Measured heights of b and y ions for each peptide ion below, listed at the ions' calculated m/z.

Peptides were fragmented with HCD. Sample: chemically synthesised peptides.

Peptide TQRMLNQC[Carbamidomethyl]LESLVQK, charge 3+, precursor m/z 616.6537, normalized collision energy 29
147.113/290 = y1,
230.114/110 = b2,
244.166/40 = y4²⁺,
259.131/20 = b4²⁺,
275.171/300 = y2,
315.673/20 = b5²⁺,
372.695/140 = b6²⁺,
374.240/230 = y3,
386.215/120 = b3,
436.724/360 = b7²⁺,
487.324/90 = y4,
488.760/20 = y8²⁺,
516.739/190 = b8²⁺,
517.255/200 = b4,
573.281/30 = b9²⁺,
574.356/520 = y5,
630.339/430 = b5,
637.803/20 = b10²⁺,
703.398/1000 = y6,
744.382/510 = b6,
809.924/150 = y13²⁺,
816.483/670 = y7,
872.441/390 = b7,
873.953/30 = y14²⁺,
976.513/410 = y8,
1032.471/140 = b8,
1104.572/30 = y9

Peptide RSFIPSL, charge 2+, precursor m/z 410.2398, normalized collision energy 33
132.102/140 = y1,
219.134/80 = y2,
244.140/30 = b2,
316.187/180 = y3,
391.209/480 = b3,
504.293/1000 = b4,
688.378/130 = b6

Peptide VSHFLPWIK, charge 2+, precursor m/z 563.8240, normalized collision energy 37
147.113/730 = y1,
187.108/50 = b2,
260.197/400 = y2,
324.167/470 = b3,
341.190/90 = b6²⁺,
446.276/100 = y3,
470.774/440 = y7²⁺,
471.235/300 = b4,
514.290/160 = y8²⁺,
543.329/1000 = y4,
584.319/470 = b5,
656.413/240 = y5,
803.481/420 = y6,
867.451/120 = b7,
940.540/40 = y7,
1027.572/50 = y8

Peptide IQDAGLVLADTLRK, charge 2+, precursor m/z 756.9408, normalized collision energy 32
147.113/151 = y1,
242.150/485 = b2,
303.214/30 = y2,
357.177/545 = b3,
428.214/61 = b4,
485.235/151 = b5,
517.346/303 = y4,
578.856/91 = y11²⁺,
598.320/91 = b6,
632.373/212 = y5,
636.370/61 = y12²⁺,
697.388/121 = b7,
700.399/242 = y13²⁺,
703.410/455 = y6,
816.494/849 = y7,
915.562/758 = y8,
1028.646/212 = y9,
1085.668/576 = y10,
1156.705/333 = y11,
1271.732/1000 = y12,
1399.790/61 = y13